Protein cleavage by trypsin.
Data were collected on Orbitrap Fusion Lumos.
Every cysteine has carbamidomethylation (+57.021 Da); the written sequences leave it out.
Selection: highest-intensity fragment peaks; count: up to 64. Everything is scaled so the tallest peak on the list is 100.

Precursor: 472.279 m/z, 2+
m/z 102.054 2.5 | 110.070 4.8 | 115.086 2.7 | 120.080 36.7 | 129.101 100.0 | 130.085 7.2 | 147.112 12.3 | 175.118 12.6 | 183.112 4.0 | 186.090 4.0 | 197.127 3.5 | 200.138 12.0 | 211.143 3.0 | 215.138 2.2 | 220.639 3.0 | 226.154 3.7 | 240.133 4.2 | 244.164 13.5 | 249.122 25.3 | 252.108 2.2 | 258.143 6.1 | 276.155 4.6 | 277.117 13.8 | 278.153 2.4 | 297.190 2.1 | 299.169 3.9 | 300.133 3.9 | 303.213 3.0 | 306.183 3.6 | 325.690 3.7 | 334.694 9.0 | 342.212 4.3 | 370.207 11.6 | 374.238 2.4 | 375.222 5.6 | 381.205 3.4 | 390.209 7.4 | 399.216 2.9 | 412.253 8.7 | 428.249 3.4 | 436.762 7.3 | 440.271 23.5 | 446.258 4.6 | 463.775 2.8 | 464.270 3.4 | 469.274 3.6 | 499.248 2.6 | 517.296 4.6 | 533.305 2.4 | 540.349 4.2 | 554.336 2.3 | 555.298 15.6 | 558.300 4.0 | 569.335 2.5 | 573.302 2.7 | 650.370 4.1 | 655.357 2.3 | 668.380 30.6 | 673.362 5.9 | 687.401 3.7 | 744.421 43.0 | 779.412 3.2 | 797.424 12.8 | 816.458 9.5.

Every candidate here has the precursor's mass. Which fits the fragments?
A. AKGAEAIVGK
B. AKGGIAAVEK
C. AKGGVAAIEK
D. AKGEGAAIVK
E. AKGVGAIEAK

B. Totals of matched b and y ions: 6 for A, 10 for B, 6 for C, 5 for D and 5 for E.

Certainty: 99%
Identified fragments: 129.101 [y1-H2O], 744.421 [y8], 147.112 [y1], 200.138 [b2], 436.762 [y9 2+], 130.085 [y1-NH3], 258.143 [y2-H2O], 375.222 [y3], 446.258 [y4], 517.296 [y5], 276.155 [y2], 240.133 [b3-NH3], 183.112 [b2-NH3], 299.169 [int GGIA], 687.401 [y7], 428.249 [y4-H2O], 102.054 [immonium E], 569.335 [b7]
Another precursor seems to contribute: FELDHKR (2+), giving 175.118 [y1], 277.117 [b2], 303.213 [y2], 440.271 [y3], 555.298 [y4], 668.380 [y5], 797.424 [y6]